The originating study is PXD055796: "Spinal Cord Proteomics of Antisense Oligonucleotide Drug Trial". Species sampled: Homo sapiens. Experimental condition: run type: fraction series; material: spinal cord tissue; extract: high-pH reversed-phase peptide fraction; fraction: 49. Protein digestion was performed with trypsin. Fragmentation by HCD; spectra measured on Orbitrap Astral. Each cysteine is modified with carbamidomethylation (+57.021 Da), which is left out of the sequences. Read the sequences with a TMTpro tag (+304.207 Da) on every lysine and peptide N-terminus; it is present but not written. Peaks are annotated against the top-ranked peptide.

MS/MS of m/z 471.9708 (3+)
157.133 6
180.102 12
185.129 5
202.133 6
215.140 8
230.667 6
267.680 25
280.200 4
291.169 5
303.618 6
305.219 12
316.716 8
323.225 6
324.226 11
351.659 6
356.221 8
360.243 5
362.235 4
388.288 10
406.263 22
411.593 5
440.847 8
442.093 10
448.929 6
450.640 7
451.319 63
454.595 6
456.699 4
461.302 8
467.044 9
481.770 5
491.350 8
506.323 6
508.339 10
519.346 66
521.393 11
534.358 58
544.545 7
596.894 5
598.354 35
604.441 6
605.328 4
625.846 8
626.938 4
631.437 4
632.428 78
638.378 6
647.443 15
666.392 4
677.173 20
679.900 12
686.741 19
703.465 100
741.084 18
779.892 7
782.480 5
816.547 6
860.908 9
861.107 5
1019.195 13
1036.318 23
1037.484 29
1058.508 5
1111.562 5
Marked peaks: 451.319 = y1 +K; 598.354 = y2 +M[Oxidation]; 356.221 = y3^2 +L; 782.480 = y4 +A; 406.263 = b1 +T; 519.346 = b2 +I; 632.428 = b3 +L; 703.465 = b4 +A; 816.547 = b5 +L; 534.358 = y2-CH4SO; 291.169 = y2-NH3^2; 647.443 = y3-CH4SO; 491.350 = a2; 604.441 = a3; 450.640 = prec-CH4SO^3; 157.133 = int(LA-CO); 185.129 = int(LA)
Possible peptides:
1. TILALM[Oxidation]K 0.99
Modified residues: oxidation on M6; Calculated mass: 1412.8922 Da; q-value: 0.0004; Protein: Annexin A11 (ANXA11, P50995); Protein positions: 265-271; Taxon: Homo sapiens; Order taken from the database: none